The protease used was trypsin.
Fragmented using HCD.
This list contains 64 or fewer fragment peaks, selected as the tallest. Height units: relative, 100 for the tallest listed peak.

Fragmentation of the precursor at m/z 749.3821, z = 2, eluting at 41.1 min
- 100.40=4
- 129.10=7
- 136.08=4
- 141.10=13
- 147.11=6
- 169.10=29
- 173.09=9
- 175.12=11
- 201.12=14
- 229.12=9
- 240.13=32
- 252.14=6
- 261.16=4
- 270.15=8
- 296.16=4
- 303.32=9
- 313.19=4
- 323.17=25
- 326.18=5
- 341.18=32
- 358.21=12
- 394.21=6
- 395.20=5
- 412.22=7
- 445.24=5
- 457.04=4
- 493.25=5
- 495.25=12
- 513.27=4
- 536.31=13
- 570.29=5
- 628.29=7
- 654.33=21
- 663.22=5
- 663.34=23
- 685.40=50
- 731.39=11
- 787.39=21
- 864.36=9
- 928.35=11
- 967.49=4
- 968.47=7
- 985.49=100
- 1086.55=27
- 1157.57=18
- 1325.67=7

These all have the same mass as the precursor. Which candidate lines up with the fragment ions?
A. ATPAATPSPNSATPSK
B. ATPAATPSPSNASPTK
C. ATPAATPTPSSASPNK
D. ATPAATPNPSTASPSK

Choice C, ATPAATPTPSSASPNK. Tally of matched b and y ions: 12 for A, 12 for B, 16 for C and 12 for D.

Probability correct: 0.99
Annotated peaks:
129.10: y1-H2O
141.10: PA-CO internal
147.11: y1
169.10: PA internal
173.09: b2
240.13: PAA internal
252.14: b3-H2O
261.16: y2
270.15: b3
323.17: b4-H2O
341.18: b4
358.21: y3
394.21: b5-H2O
412.22: b5
445.24: y4
493.25: y10^2+
495.25: b6-H2O
513.27: b6
570.29: y12-H2O^2+
654.33: y14-H2O^2+
663.34: y14^2+
787.39: y8
967.49: y10-H2O
968.47: y10-NH3
985.49: y10
1086.55: y11
1157.57: y12
1325.67: y14